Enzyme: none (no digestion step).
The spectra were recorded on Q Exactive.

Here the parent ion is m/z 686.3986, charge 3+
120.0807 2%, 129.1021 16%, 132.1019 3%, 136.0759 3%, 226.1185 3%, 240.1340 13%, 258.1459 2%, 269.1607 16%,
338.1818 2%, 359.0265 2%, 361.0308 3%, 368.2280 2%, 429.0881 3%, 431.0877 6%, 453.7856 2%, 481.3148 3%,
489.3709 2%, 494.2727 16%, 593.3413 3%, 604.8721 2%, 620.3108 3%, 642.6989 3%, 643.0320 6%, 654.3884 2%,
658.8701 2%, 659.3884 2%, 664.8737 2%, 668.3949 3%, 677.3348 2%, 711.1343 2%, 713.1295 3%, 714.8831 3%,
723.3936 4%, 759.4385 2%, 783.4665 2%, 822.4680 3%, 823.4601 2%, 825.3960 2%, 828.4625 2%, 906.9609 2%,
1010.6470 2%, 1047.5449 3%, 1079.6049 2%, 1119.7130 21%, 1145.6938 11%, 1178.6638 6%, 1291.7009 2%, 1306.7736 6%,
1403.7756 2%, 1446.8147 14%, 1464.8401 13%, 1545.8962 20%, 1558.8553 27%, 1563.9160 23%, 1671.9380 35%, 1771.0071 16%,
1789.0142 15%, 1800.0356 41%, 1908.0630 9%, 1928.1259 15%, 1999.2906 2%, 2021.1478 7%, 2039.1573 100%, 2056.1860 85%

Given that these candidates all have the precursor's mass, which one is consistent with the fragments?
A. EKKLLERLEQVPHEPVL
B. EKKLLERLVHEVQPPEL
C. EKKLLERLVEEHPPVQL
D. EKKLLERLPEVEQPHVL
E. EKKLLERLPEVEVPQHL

E, sequence EKKLLERLPEVEVPQHL.

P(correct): 99%
Fragment annotation:
y1 132.1019
internal PQ 226.1185
b2-H2O 240.1340
b2 258.1459
y2 269.1607
b3-H2O 368.2280
b4-H2O 481.3148
y4 494.2727
y5 593.3413
y11^2+ 658.8701
b11^2+ 668.3949
y12-NH3^2+ 714.8831
y12^2+ 723.3936
b14-NH3^2+ 822.4680
b8 1010.6470
y9 1047.5449
b12-H2O 1446.8147
b12 1464.8401
b13-H2O 1545.8962
y13 1558.8553
b13 1563.9160
y14 1671.9380
b15-H2O 1771.0071
b15 1789.0142
y15 1800.0356
b16-H2O 1908.0630
y16 1928.1259